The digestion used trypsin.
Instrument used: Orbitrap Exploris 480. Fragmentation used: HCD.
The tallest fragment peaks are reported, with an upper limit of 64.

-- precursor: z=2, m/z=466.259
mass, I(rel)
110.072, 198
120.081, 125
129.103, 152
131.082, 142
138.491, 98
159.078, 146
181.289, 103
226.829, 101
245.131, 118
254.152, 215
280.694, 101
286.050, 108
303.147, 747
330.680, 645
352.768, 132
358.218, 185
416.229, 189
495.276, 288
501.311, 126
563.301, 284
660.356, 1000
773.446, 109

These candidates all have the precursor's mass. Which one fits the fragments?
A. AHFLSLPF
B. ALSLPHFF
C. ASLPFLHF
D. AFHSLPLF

C, sequence ASLPFLHF. Matching b and y ions: 0 for A, 2 for B, 7 for C and 0 for D.

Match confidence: firm, 99%
Interpreted peaks:
* 110.072 = imm. H
* 120.081 = imm. F
* 131.082 = a2
* 159.078 = b2
* 245.131 = internal-PF
* 254.152 = b3-H2O
* 303.147 = y2
* 330.680 = y5(2+)
* 416.229 = y3
* 495.276 = internal-PFLH
* 563.301 = y4
* 660.356 = y5
* 773.446 = y6